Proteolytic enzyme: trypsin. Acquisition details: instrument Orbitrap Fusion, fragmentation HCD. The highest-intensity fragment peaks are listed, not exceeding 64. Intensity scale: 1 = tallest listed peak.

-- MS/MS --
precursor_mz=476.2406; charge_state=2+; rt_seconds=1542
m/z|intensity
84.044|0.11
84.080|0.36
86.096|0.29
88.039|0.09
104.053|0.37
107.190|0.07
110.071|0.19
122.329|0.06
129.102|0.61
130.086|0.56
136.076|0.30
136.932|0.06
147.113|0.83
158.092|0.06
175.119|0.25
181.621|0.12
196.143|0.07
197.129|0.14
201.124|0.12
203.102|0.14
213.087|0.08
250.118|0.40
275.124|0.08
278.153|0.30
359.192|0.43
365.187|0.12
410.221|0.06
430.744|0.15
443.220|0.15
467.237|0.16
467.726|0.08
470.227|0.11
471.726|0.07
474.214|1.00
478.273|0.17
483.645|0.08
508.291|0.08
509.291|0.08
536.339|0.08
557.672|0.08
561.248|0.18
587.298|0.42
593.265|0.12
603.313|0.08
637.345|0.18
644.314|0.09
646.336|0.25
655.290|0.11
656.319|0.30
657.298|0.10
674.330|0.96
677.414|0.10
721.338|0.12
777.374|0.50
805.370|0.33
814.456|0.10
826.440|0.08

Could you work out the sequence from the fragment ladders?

The precursor at m/z 476.2406, charge 2+, has a neutral mass of 950.467 Da.

y series read C-terminus first; origin at water plus a proton (19.018):
y1 147.113: +128.095 = K
y2 278.153: +131.040 = M
y3 365.187: +87.034 = S
y4 478.273: +113.086 = L/I
Gap from the last y ion to MH+: 473.20 = a gap of unknown composition

b series, read from the N-terminus, starting from a proton (1.007):
b ion 359.192: +358.185 = a gap of unknown composition
b ion 474.214: +115.022 = D
b ion 587.298: +113.084 = L/I
b ion 674.330: +87.032 = S
b ion 805.370: +131.040 = M
MH+ minus water minus the last b ion: 128.09 = K

From these steps alone: [358.185 Da]DLSMK. Mass does not tell L from I, so L stands for either.

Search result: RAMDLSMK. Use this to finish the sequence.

RAM accounts for the 358.185 gap (calc. 358.179).
The whole peptide comes to 950.468 Da, against 950.467 measured.

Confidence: very likely
Fragment matches:
ion	m/z
imm(K-NH3)	84.080
imm(L/I)	86.096
imm(D)	88.039
imm(M)	104.053
y1-H2O	129.102
y1-NH3	130.086
y1	147.113
LS internal	201.124
y2	278.153
b3	359.192
y3	365.187
prec-H2O^2	467.237
prec-NH3^2	467.726
b4	474.214
y4	478.273
b5	587.298
a6	646.336
b6-H2O	656.319
b6-NH3	657.298
b6	674.330
y7-H2O	777.374
b7	805.370